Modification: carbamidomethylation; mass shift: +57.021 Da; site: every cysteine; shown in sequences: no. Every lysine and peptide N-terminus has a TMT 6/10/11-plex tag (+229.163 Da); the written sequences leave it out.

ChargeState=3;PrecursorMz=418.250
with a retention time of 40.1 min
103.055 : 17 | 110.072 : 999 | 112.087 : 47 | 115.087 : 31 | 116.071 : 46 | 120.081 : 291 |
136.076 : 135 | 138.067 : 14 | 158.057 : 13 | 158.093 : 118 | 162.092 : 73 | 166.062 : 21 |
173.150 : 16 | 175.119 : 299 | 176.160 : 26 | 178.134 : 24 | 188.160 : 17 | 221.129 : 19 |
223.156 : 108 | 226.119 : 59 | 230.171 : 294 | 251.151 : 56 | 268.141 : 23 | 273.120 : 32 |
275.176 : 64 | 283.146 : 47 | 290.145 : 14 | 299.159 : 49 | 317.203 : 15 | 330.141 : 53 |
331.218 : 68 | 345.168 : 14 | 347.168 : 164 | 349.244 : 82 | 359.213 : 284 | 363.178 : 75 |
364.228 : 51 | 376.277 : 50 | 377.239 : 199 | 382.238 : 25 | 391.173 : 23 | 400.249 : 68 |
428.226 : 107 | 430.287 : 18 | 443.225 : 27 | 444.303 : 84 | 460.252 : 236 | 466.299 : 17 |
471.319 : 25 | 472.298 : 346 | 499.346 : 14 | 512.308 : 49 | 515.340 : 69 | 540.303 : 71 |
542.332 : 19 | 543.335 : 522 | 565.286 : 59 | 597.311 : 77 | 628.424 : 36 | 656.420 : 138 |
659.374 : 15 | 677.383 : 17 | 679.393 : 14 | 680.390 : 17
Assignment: EIAIHIGDR (90%)
Modified residues: only the fixed ones; Explained intensity: 68%; Cleavages seen: 8 of 8; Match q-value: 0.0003; From protein: Cytoskeleton-associated protein 5 (Ckap5, A2AGT5); Residues: 1370-1378; Organism: Mus musculus; Precursor neutral mass: 1251.728 Da; Order not fixed by the main ion series: none
Peak annotations:
* 110.072 = immonium H
* 112.087 = immonium R-NH3
* 158.093 = y1-NH3
* 175.119 = y1
* 223.156 = IH-CO internal
* 230.171 = cleaved tag
* 251.151 = IH internal
* 273.120 = y2-NH3
* 290.145 = y2
* 299.159 = y5++
* 330.141 = y3-NH3
* 331.218 = a1
* 347.168 = y3
* 359.213 = b1
* 443.225 = y4-NH3
* 444.303 = a2
* 460.252 = y4
* 472.298 = b2
* 515.340 = a3
* 543.335 = b3
* 597.311 = y5
* 628.424 = a4
* 656.420 = b4

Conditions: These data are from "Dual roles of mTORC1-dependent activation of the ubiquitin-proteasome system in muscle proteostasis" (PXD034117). Source species: Mus musculus. The sample: material: skeletal muscle. Enzymatic digestion was performed using trypsin. The instrument used was Q Exactive HF.